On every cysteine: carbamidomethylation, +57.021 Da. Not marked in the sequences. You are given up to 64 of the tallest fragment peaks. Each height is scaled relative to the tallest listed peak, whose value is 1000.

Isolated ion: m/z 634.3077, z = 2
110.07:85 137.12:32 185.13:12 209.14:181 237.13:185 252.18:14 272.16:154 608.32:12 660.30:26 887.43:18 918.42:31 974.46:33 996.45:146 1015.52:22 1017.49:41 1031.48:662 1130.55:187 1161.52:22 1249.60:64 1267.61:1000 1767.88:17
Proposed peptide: HVGSNLCLDSR(+10.01)
P(correct): 99%
Mods: a heavy SILAC label on R11 | Calculated monoisotopic mass: 1266.6014 Da | Precursor error: -0.5 ppm | Matched intensity: 92% | Cleavages seen: 7 of 10 | Protein match: Polypeptide N-acetylgalactosaminyltransferase 2 (GALNT2, Q10471)
Fragment matches:
  110.07 immonium H
  185.13 y1
  209.14 a2
  237.13 b2
  272.16 y2
  608.32 b6
  660.30 y5
  887.43 y7
  974.46 y8
  996.45 b9
  1031.48 y9
  1130.55 y10
  1267.61 parent

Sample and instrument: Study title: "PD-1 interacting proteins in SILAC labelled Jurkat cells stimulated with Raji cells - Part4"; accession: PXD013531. In terms of species, the sample is from Homo sapiens. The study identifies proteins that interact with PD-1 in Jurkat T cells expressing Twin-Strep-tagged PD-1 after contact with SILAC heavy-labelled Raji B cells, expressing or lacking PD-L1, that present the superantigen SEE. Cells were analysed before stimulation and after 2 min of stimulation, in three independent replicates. Jurkat-PD-1-OST cells mixed with SILAC heavy (Lys8/Arg10) Raji cells plus SEE, lysed in n-dodecyl-β-maltoside, Strep-Tactin affinity purification, trypsin digestion; Orbitrap Fusion Lumos HCD data-dependent acquisition. Conditions of this sample: strain: Jurkat T cells with heavy-labelled Raji B cells; material: PD-1-OST affinity-purified complexes from cell lysate; extract: Strep-Tactin affinity purification. Digestion of the proteins employed trypsin. The peptides were measured on Orbitrap Fusion Lumos. The software merged each recognised isotope cluster into one peak at charge 1.